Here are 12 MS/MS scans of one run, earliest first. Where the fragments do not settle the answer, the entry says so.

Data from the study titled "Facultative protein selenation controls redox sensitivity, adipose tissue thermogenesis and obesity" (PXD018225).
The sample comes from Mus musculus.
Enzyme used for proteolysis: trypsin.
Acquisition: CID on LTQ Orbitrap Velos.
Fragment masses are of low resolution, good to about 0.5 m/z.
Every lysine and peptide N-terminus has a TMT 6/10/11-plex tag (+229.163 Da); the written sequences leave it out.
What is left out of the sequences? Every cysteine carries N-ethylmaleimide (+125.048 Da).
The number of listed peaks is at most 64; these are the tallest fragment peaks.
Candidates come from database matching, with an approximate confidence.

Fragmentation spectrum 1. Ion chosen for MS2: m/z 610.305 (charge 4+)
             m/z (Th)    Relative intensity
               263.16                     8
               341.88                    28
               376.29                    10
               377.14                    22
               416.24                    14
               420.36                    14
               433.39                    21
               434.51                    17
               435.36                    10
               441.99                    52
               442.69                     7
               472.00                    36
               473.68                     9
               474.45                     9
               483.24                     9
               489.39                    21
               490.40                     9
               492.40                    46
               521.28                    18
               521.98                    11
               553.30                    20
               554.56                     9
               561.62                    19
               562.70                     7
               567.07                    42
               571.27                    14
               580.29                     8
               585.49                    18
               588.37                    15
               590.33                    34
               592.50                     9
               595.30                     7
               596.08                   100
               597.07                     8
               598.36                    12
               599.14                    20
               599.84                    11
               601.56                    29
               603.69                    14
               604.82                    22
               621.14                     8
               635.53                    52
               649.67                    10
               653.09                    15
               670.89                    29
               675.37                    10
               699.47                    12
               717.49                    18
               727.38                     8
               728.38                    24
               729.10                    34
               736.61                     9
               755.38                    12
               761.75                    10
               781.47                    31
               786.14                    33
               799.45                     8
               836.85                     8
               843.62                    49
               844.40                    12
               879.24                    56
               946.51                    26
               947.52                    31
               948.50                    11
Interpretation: AN[+0.9840]HEADDWCVPSREPK (95%)
Annotation: 341.88 [b4++], 376.29 [y1], 416.24 [b2], 472.00 [y6++], 492.40 [b7++], 553.30 [b3], 585.49 [b8++], 635.53 [y8++], 699.47 [b9++], 728.38 [y9++], 786.14 [y10++], 843.62 [y11++], 879.24 [y12++]

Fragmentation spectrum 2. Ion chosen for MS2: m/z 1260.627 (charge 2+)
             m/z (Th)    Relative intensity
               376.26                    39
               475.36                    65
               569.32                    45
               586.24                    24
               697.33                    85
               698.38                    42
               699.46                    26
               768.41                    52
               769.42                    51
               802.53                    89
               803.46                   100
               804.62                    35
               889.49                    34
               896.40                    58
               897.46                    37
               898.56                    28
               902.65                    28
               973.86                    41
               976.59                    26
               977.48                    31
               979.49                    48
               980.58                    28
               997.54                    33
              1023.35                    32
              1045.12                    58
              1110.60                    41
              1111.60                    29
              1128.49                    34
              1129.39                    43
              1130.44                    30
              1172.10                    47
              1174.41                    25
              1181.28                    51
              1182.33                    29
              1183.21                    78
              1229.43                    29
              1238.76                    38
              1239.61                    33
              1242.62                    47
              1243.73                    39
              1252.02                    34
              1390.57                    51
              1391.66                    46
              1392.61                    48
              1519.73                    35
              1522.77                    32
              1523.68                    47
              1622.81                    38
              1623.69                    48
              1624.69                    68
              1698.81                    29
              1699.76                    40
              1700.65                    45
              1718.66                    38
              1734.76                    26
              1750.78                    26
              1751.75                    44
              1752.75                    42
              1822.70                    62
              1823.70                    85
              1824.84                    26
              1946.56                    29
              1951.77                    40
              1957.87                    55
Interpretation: AMHQAQTMEGCSSPMVVK isolated at M+2 (99%)
Annotation: 376.26 [y1], 475.36 [y2], 569.32 [b3], 697.33 [b4], 698.38 [b4 13C], 768.41 [b5], 802.53 [y5], 889.49 [y6], 896.40 [b6], 897.46 [b6 13C], 902.65 [y14-H2O++], 976.59 [y7], 979.49 [b7-H2O], 997.54 [b7], 1110.60 [b8-H2O], 1128.49 [b8], 1390.57 [y10], 1391.66 [y10 13C], 1622.81 [y12], 1698.81 [b13-H2O], 1750.78 [y13]

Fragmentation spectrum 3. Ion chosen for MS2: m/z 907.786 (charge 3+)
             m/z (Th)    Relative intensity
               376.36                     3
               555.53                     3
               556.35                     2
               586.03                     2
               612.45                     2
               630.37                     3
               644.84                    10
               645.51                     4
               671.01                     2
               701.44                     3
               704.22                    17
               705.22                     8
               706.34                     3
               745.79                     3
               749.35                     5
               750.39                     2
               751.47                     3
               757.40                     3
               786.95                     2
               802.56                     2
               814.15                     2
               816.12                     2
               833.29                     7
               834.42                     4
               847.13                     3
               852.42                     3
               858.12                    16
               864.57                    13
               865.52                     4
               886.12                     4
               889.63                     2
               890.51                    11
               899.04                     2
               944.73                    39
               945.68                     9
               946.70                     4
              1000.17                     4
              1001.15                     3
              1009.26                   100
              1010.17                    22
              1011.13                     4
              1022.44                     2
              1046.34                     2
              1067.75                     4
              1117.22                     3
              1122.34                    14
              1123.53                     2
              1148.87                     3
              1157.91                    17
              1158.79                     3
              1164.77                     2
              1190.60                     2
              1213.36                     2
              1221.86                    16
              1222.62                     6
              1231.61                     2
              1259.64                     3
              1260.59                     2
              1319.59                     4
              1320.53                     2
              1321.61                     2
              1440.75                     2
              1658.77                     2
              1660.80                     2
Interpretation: LNEGNSAMANGIEKEPEAQEM isolated at M+1 (99%)
Annotation: 644.84 [b11++], 701.44 [b12++], 704.22 [y6], 705.22 [y6 13C], 757.40 [b5], 802.56 [y12++], 833.29 [y7], 834.42 [y7 13C], 944.73 [b14++], 1009.26 [b15++], 1046.34 [b8], 1122.34 [b17++], 1157.91 [b18++], 1190.60 [y8], 1221.86 [b19++], 1231.61 [b10], 1319.59 [y9], 1320.53 [y9 13C]

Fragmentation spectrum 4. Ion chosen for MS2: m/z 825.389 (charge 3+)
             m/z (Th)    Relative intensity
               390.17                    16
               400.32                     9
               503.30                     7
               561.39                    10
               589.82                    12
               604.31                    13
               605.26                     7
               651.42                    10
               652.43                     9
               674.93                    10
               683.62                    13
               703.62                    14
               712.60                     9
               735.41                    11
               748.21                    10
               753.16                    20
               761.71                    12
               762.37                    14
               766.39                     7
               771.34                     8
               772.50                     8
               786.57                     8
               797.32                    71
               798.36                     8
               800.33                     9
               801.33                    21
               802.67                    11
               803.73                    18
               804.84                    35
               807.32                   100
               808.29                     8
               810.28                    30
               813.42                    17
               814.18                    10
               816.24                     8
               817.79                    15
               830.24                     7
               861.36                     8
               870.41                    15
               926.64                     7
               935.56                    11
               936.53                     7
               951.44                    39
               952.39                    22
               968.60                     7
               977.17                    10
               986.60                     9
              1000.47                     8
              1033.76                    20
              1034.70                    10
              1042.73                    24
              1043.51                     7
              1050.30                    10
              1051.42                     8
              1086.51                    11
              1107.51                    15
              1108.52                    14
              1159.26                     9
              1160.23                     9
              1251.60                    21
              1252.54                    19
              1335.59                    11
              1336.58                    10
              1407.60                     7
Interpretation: NGSYDIGMACGVESMTLSQR isolated at M+1 (98%)
Annotation: 390.17 [y3], 503.30 [y4], 604.31 [y5], 651.42 [b4], 674.93 [b10-H2O++], 712.60 [b11++], 735.41 [y6], 761.71 [b12++], 766.39 [b5], 926.64 [b15-H2O++], 935.56 [b15++], 951.44 [y8], 952.39 [y8 13C], 1042.73 [b17++], 1107.51 [y10], 1335.59 [y11], 1336.58 [y11 13C]

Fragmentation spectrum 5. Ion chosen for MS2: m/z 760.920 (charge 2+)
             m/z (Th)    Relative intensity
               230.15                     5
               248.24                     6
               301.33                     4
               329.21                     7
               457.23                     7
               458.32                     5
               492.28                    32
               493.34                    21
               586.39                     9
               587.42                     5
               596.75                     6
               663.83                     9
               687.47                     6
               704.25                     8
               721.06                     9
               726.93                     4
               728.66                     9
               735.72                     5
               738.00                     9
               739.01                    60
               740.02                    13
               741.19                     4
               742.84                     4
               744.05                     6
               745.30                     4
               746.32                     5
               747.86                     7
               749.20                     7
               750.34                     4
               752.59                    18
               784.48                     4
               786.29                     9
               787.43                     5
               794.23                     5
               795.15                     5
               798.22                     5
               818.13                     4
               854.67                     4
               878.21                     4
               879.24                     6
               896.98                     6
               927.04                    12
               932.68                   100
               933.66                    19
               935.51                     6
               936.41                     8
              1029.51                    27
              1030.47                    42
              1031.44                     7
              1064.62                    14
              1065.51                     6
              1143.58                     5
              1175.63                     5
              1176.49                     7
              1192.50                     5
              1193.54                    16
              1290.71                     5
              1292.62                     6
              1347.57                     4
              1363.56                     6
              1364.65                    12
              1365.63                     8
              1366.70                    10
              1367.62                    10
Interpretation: VQQ[+0.9840]TVQDLFGR (95%)
Annotation: 301.33 [a1], 329.21 [b1], 457.23 [b2], 492.28 [y4], 586.39 [b3], 596.75 [y10++], 687.47 [b4], 786.29 [b5], 787.43 [b5 13C], 935.51 [y8], 1029.51 [b7], 1064.62 [y9], 1065.51 [y9 13C], 1175.63 [y10-NH3], 1192.50 [y10]

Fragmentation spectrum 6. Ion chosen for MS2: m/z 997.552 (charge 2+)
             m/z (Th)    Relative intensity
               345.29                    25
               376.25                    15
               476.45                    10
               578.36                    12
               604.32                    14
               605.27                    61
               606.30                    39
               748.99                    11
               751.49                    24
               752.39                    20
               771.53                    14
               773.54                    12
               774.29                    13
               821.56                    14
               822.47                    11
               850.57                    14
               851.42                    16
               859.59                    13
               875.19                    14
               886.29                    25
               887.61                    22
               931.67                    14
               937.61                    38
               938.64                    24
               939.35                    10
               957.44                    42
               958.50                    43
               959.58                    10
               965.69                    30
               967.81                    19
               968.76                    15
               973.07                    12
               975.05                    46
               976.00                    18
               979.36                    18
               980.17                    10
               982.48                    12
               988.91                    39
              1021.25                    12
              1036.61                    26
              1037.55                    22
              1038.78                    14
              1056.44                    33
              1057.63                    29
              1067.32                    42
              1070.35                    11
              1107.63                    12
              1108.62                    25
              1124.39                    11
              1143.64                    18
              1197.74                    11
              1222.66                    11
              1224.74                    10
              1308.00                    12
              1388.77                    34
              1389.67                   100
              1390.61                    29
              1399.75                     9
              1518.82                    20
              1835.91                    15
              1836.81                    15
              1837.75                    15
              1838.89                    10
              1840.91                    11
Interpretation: DMEPALAVSVFNNK isolated at M+1 (99%)
Annotation: 345.29 [b1], 376.25 [y1], 476.45 [b2], 604.32 [y3], 605.27 [b3], 751.49 [y4], 773.54 [b5], 850.57 [y5], 886.29 [b6], 937.61 [y6], 938.64 [y6 13C], 939.35 [b7-H2O], 957.44 [b7], 988.91 [precursor-NH3++], 1036.61 [y7], 1056.44 [b8], 1107.63 [y8], 1143.64 [b9], 1224.74 [b10-H2O], 1388.77 [y11], 1389.67 [b11], 1390.61 [b11 13C]

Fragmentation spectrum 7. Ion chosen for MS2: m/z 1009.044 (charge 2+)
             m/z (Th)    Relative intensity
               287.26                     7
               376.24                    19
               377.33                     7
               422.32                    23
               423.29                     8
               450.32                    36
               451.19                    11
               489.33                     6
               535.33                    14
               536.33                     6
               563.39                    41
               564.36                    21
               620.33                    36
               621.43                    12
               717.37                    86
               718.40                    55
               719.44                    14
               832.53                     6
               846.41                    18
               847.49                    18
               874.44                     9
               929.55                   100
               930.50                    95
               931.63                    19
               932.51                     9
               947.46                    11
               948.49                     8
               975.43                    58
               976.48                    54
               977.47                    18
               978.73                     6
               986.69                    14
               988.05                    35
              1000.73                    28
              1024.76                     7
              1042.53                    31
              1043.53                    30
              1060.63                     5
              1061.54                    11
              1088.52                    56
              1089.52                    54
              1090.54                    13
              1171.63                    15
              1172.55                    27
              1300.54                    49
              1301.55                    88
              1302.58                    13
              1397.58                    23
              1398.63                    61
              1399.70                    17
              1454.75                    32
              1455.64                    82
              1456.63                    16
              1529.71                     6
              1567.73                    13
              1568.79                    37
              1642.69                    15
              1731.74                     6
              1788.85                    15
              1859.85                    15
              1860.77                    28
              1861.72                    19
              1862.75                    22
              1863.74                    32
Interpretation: GYLGPEQ[+0.9840]LPDCLK (98%)
Annotation: 287.26 [b1], 376.24 [y1], 377.33 [y1 13C], 422.32 [a2], 450.32 [b2], 451.19 [b2 13C], 489.33 [y2], 535.33 [a3], 563.39 [b3], 620.33 [b4], 621.43 [b4 13C], 717.37 [y3 or b5], 832.53 [y4], 846.41 [b6], 929.55 [y5], 947.46 [a7], 975.43 [b7], 1042.53 [y6], 1060.63 [a8], 1088.52 [b8], 1171.63 [y7], 1300.54 [y8], 1397.58 [y9], 1454.75 [y10], 1567.73 [y11]

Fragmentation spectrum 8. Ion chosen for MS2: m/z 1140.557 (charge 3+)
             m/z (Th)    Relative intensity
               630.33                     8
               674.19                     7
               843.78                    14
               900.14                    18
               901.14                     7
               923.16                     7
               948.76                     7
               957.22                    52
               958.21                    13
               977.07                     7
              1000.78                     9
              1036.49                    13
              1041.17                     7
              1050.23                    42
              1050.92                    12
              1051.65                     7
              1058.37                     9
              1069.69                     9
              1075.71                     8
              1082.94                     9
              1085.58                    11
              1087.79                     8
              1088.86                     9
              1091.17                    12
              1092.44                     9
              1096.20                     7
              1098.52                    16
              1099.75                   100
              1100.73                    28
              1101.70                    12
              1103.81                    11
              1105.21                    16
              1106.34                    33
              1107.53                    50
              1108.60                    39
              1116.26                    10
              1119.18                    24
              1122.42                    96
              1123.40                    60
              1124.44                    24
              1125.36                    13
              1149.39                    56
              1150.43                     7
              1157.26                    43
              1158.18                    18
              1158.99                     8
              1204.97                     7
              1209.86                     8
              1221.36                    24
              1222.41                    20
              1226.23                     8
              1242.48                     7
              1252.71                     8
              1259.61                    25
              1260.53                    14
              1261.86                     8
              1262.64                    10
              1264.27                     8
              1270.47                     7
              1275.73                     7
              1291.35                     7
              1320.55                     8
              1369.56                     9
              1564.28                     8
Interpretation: TCDIKDPSQNINWVVPEGGGGP[+15.9949]AYNGM isolated at M+1 (25%); else TCDIKDPSQNINWVVP[+15.9949]EGGGGPAYNGM isolated at M+1 (25%); else TCDIKDPSQNINWVVPEGGGGPAYN[+0.9840]GM[+15.9949] (15%); else TCDIKDPSQNINWVVPEGGGGPAYNGM[+15.9949] isolated at M+1 (15%)
Annotation under the best match: 630.33 [b6++], 674.19 [b3], 900.14 [b11++], 957.22 [b12++], 1041.17 [b13-H2O++], 1050.23 [b13++], 1099.75 [b14++], 1122.42 [y12], 1123.40 [y12 13C], 1149.39 [b15++], 1221.36 [y13], 1222.41 [y13 13C], 1242.48 [b6-NH3], 1259.61 [b6], 1260.53 [b6 13C], 1262.64 [b17++], 1320.55 [y14]

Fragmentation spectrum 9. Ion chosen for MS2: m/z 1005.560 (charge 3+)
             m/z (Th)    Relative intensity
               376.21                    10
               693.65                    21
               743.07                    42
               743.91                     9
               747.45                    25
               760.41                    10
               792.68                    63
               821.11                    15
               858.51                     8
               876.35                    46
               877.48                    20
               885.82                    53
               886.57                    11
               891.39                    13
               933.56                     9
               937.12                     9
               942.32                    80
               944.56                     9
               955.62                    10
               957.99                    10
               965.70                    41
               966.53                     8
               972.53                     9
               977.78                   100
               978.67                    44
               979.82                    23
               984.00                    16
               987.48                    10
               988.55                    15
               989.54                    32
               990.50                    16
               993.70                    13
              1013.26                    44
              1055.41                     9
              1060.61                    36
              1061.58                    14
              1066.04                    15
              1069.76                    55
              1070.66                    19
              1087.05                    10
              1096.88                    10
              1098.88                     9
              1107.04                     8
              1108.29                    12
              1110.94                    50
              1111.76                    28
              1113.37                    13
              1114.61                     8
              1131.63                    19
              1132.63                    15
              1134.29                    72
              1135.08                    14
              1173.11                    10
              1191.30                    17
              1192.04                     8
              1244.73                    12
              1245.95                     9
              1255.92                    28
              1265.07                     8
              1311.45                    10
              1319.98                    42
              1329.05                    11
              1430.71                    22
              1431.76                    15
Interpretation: GFKDTSQYVVGELAALENEQK isolated at M+1 (99%)
Annotation: 376.21 [y1], 693.65 [b8++], 743.07 [b9++], 747.45 [y4], 792.68 [b10++], 821.11 [b11++], 876.35 [y5], 877.48 [y5 13C], 885.82 [b12++], 942.32 [b13++], 972.53 [y6-NH3], 977.78 [b14++], 989.54 [y6], 990.50 [y6 13C], 1013.26 [b15++], 1060.61 [y7], 1061.58 [y7 13C], 1069.76 [b16++], 1131.63 [y8], 1132.63 [y8 13C], 1134.29 [b17++], 1191.30 [b18++], 1244.73 [y9], 1255.92 [b19++], 1319.98 [b20++], 1430.71 [y11], 1431.76 [y11 13C]

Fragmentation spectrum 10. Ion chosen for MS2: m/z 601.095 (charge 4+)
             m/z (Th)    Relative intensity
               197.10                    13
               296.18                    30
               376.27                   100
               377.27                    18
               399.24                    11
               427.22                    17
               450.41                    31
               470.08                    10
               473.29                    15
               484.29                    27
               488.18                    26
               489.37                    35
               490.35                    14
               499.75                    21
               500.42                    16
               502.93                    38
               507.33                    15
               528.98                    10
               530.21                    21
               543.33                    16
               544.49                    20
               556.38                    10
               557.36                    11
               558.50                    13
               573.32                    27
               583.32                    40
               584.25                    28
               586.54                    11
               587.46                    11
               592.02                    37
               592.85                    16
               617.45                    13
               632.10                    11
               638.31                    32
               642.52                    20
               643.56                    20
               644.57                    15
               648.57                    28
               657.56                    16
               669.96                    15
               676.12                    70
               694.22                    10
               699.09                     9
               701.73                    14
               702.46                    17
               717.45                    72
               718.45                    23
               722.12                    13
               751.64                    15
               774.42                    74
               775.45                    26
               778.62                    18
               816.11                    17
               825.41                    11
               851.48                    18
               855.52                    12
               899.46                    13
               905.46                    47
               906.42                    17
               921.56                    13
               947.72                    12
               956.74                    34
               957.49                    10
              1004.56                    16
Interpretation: ITVVQEVDTVEICGALK isolated at M+1 (90%)
Annotation: 376.27 [y1], 377.27 [y1 13C], 450.41 [b6++], 489.37 [y2], 490.35 [y2 13C], 543.33 [b3], 544.49 [y7++], 557.36 [b8++], 617.45 [y4], 642.52 [b4], 648.57 [b10-H2O++], 657.56 [b10++], 722.12 [b11++], 751.64 [y11++], 778.62 [b12++], 816.11 [y12++], 899.46 [b6], 956.74 [b15++]

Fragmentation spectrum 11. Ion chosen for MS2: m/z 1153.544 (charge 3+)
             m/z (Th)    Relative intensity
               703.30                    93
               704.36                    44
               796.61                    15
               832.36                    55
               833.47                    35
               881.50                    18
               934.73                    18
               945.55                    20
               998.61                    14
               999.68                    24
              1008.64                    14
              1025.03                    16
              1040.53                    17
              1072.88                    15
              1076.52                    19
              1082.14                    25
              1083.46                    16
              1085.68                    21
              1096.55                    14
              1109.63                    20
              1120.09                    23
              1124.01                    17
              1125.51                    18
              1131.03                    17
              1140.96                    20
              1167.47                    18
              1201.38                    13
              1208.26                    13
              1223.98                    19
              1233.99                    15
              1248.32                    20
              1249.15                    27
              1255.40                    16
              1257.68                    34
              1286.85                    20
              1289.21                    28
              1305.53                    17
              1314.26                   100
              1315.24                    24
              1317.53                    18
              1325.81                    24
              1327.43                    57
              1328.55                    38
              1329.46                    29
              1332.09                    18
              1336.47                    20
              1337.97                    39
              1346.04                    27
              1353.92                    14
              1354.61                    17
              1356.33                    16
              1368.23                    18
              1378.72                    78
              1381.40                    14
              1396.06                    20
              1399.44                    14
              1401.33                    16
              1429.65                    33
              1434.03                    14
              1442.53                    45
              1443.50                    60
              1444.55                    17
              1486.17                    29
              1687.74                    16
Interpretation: TQQFFDEMADPDLLEESSSLLEPNEMGR isolated at M+1 (80%)
Annotation: 703.30 [y6], 704.36 [y6 13C], 832.36 [y7], 833.47 [y7 13C], 881.50 [b5], 945.55 [y8], 1008.64 [y18++], 1040.53 [y9-H2O], 1125.51 [b7], 1167.47 [y21++], 1289.21 [y23++], 1327.43 [b9], 1328.55 [b9 13C], 1442.53 [b10]

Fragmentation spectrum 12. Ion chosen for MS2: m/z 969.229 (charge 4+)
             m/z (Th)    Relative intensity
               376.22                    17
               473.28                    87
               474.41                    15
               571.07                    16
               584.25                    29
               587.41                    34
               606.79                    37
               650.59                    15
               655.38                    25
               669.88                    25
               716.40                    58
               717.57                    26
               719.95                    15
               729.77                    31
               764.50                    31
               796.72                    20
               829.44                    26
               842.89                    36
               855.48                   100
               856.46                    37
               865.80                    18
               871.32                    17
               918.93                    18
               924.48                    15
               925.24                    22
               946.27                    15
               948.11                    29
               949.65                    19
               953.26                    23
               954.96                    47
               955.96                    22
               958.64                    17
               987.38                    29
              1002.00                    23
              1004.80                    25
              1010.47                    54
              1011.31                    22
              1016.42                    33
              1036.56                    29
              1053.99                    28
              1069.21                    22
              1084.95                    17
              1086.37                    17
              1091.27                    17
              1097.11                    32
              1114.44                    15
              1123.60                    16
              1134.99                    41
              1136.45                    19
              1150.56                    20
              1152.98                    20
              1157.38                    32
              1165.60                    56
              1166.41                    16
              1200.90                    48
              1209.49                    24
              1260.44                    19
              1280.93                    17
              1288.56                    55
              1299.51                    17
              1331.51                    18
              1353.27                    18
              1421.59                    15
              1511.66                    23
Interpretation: SAPVAAEPFLSGTSSNYVEEMYCAWLENPK (90%)
Annotation: 376.22 [y1], 473.28 [y2], 474.41 [y2 13C], 584.25 [b4], 587.41 [y3], 606.79 [b10++], 655.38 [b5], 716.40 [y4], 717.57 [y4 13C], 829.44 [y5], 855.48 [b7], 856.46 [b7 13C], 924.48 [a8], 954.96 [b17++], 1004.80 [b18++], 1069.21 [b19++], 1165.60 [y16++], 1209.49 [y17++], 1288.56 [y19++], 1331.51 [y20++]